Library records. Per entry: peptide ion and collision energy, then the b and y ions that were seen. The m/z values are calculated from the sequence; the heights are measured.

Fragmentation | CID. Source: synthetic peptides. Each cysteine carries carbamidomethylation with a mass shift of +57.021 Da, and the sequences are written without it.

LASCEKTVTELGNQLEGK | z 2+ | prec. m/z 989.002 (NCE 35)
333.177 8 [y3+]
432.191 3 [b4+]
446.261 9 [y4+]
494.259 1 [y9++]
560.271 2 [b10++]
561.234 12 [b5+]
574.320 7 [y5+]
594.317 2 [y11++]
616.813 1 [b11++]
645.324 1 [b12++]
688.362 14 [y6+]
689.329 20 [b6+]
702.345 1 [b13++]
708.888 5 [y13++]
745.384 62 [y7+]
766.375 8 [b14++]
773.410 7 [y14++]
790.376 24 [b7+]
822.917 3 [b15++]
853.425 14 [y15++]
858.468 57 [y8+]
889.445 42 [b8+]
896.941 46 [y16++]
915.949 5 [b17++]
932.459 14 [y17++]
1088.558 100 [y10+]
1119.535 26 [b10+]
1187.627 41 [y11+]
1232.619 32 [b11+]
1288.674 64 [y12+]
1289.641 40 [b12+]
1403.683 8 [b13+]
1416.769 22 [y13+]
1531.742 7 [b14+]
1545.812 6 [y14+]
1644.826 10 [b15+]
1705.843 1 [y15+]
1773.869 14 [b16+]
1792.875 1 [y16+]
1830.890 1 [b17+]

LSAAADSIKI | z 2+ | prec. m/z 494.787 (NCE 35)
201.123 29 [b2+]
260.197 28 [y2+]
272.160 6 [b3+]
288.174 1 [y5++]
323.692 1 [y6++]
343.198 15 [b4+]
359.211 1 [y7++]
373.281 4 [y3+]
394.729 11 [y8++]
414.235 14 [b5+]
429.240 28 [b9++]
438.245 4 [y9++]
460.313 13 [y4+]
529.262 19 [b6+]
575.340 28 [y5+]
616.294 5 [b7+]
646.377 47 [y6+]
717.414 40 [y7+]
729.378 48 [b8+]
788.451 100 [y8+]
857.473 49 [b9+]
875.483 23 [y9+]

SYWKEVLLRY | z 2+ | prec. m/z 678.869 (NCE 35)
251.103 5 [b2+]
332.213 1 [y5++]
338.182 9 [y2+]
397.198 1 [b6++]
437.182 9 [b3+]
451.266 18 [y3+]
460.782 7 [y7++]
510.282 1 [b8++]
553.821 52 [y8++]
564.350 28 [y4+]
565.277 9 [b4+]
588.332 48 [b9++]
635.353 7 [y9++]
663.419 38 [y5+]
694.320 10 [b5+]
792.461 100 [y6+]
793.388 33 [b6+]
906.472 6 [b7+]
920.556 43 [y7+]
1019.556 7 [b8+]
1106.636 14 [y8+]
1175.657 1 [b9+]
1269.699 1 [y9+]

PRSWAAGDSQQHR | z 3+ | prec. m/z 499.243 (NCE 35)
156.593 1 [y2++]
171.100 1 [b3++]
175.119 13 [y1+]
220.622 2 [y3++]
254.161 5 [b2+]
264.140 3 [b4++]
299.658 7 [b5++]
312.178 15 [y2+]
328.167 47 [y5++]
335.177 9 [b6++]
341.193 16 [b3+]
385.681 9 [y6++]
414.191 22 [y7++]
421.201 16 [b8++]
440.236 31 [y3+]
449.710 19 [y8++]
464.717 18 [b9++]
485.228 22 [y9++]
527.273 11 [b4+]
528.747 9 [b10++]
568.295 17 [y4+]
578.268 7 [y10++]
592.776 8 [b11++]
598.310 29 [b5+]
621.784 8 [y11++]
655.327 21 [y5+]
661.305 100 [b12++]
669.347 30 [b6+]
699.835 3 [y12++]
726.368 10 [b7+]
770.354 6 [y6+]
827.375 11 [y7+]
841.395 21 [b8+]
898.413 5 [y8+]
928.427 2 [b9+]
969.450 1 [y9+]
1056.486 1 [b10+]
1155.529 1 [y10+]
1184.544 1 [b11+]

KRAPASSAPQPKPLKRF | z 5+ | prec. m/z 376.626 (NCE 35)
119.418 1 [b3+++]
143.105 1 [b2++]
151.769 1 [b4+++]
166.086 2 [y1+]
175.448 1 [b5+++]
178.624 1 [b3++]
188.460 1 [y4+++]
225.645 1 [y3++]
227.150 4 [b4++]
233.470 1 [b7+++]
257.149 1 [b8+++]
262.669 3 [b5++]
282.187 1 [y4++]
285.203 1 [b2+]
289.500 3 [b9+++]
295.860 9 [y7+++]
306.185 4 [b6++]
322.187 4 [y2+]
330.713 7 [y5++]
332.186 11 [b10+++]
349.701 8 [b7++]
356.240 3 [b3+]
364.537 10 [b11+++]
370.898 8 [y9+++]
385.219 34 [b8++]
394.577 6 [y10+++]
394.761 6 [y6++]
423.587 4 [y11+++]
433.746 31 [b9++]
439.586 2 [b13+++]
443.287 100 [y7++]
450.282 4 [y3+]
452.598 12 [y12+++]
453.293 10 [b4+]
476.277 6 [y13+++]
497.775 3 [b10++]
507.316 4 [y8++]
508.628 2 [y14+++]
519.979 1 [b15+++]
524.330 1 [b5+]
532.307 1 [y15+++]
546.301 1 [b11++]
555.843 17 [y9++]
563.366 1 [y4+]
584.341 1 [y16+++]
591.361 4 [y10++]
610.349 1 [b12++]
611.362 2 [b6+]
634.877 2 [y11++]
658.875 1 [b13++]
660.419 20 [y5+]
678.393 1 [y12++]
698.394 1 [b7+]
715.417 1 [b14++]
762.438 1 [y14++]
769.432 2 [b8+]
779.465 1 [b15++]
788.514 1 [y6+]
885.567 1 [y7+]
994.543 1 [b10+]